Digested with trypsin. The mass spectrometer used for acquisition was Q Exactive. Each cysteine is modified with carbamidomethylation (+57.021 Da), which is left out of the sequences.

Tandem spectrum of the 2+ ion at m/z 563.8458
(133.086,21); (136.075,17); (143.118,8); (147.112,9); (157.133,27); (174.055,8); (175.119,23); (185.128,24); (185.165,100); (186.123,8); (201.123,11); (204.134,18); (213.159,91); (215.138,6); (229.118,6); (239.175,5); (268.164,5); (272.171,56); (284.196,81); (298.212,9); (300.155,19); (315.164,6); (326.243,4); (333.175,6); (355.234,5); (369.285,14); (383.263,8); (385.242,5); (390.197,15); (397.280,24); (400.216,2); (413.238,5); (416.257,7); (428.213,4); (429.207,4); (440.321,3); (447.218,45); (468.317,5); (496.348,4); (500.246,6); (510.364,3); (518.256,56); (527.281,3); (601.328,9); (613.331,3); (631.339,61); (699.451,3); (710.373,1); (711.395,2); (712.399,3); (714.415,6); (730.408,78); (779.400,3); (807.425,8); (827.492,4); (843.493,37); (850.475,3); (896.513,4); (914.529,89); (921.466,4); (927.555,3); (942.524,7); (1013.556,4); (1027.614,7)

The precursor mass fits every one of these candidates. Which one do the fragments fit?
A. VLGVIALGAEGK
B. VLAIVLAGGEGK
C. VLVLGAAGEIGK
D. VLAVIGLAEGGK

The peptide is VLAIVLAGGEGK (B). b and y ions matched to peaks: 6 for A, 15 for B, 5 for C and 11 for D.

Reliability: 99%
Peak labels:
147.112 y(1)
157.133 LA-CO internal
185.128 LA internal
185.165 a(2)
186.123 y(2)-H2O
204.134 y(2)
213.159 b(2)
284.196 b(3)
298.212 LAI internal
315.164 y(3)-H2O
326.243 IVL internal
333.175 y(3)
369.285 a(4)
390.197 y(4)
397.280 b(4)
429.207 y(5)-H2O
447.218 y(5)
496.348 b(5)
500.246 y(6)-H2O
518.256 y(6)
613.331 y(7)-H2O
631.339 y(7)
712.399 y(8)-H2O
730.408 y(8)
843.493 y(9)
896.513 y(10)-H2O
914.529 y(10)
1027.614 y(11)